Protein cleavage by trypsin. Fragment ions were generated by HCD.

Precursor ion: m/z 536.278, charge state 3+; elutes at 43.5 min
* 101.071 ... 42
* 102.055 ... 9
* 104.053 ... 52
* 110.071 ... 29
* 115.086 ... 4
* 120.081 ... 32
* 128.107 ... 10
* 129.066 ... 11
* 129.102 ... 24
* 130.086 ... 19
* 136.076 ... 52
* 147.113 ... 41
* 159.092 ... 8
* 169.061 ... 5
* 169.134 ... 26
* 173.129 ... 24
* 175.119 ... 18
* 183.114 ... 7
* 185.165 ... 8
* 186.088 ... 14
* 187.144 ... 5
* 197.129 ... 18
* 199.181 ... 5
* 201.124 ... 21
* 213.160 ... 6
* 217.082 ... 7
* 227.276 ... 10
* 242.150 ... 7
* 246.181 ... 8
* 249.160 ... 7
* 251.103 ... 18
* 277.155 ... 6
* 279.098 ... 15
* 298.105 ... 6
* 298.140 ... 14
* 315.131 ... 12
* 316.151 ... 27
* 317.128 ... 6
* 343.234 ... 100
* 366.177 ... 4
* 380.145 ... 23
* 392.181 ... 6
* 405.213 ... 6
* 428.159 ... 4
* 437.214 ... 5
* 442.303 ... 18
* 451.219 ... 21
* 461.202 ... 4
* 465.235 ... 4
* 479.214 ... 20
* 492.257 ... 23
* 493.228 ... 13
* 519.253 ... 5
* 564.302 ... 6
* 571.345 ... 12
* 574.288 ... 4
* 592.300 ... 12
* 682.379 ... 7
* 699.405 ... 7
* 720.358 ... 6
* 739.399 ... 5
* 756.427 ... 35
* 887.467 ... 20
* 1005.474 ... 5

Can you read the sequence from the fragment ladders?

The precursor is at m/z 536.278, its charge is 3+, and its neutral mass is 1605.812 Da.

y series, read from the C-terminus, beginning at water plus a proton (19.018):
y1 147.113: +128.095 = K
y2 246.181: +99.068 = V
y3 343.234: +97.053 = P
y4 442.303: +99.069 = V
y5 571.345: +129.042 = E
y6 699.405: +128.060 = Q
y7 756.427: +57.022 = G
y8 887.467: +131.040 = M
Last y ion to MH+: 719.35 = a gap (residues unknown)

b ions: N-terminus first, starting mass one proton (1.007):
b2 201.124: +200.117 = a gap (could be L/I + S, or T + V, in either order)
b3 316.151: +115.027 = D
b4 479.214: +163.063 = Y
b5 592.300: +113.086 = L/I
b6 720.358: +128.058 = Q

Result: <200.117>DYLQMGQEVPVK, incomplete where a mass is shown. I and L are not distinguished.

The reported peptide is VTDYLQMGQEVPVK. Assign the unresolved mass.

200.117 Da is VT, whose residues add up to 200.116.
The peptide's calculated mass is 1605.807 Da.

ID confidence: 0.99
Peaks accounted for:
* 101.07 = imm Q
* 102.06 = imm E
* 104.05 = imm M
* 129.10 = y1-H2O
* 130.09 = y1-NH3
* 136.08 = imm Y
* 147.11 = y1
* 169.13 = int. VP-CO
* 173.13 = a2
* 183.11 = b2-H2O
* 186.09 = int. GQ
* 197.13 = int. VP
* 201.12 = b2
* 217.08 = int. TD
* 242.15 = int. LQ
* 246.18 = y2
* 249.16 = int. YL-CO
* 251.10 = int. DY-CO
* 277.16 = int. YL
* 279.10 = int. DY
* 298.14 = b3-H2O
* 315.13 = int. GQE
* 316.15 = b3
* 317.13 = int. QMG
* 343.23 = y3
* 380.15 = int. TDY
* 392.18 = int. DYL
* 405.21 = int. YLQ
* 442.30 = y4
* 451.22 = a4
* 461.20 = b4-H2O
* 479.21 = b4
* 493.23 = int. TDYL
* 564.30 = a5
* 571.35 = y5
* 574.29 = b5-H2O
* 592.30 = b5
* 682.38 = y6-NH3
* 699.41 = y6
* 720.36 = b6
* 739.40 = y7-NH3
* 756.43 = y7
* 887.47 = y8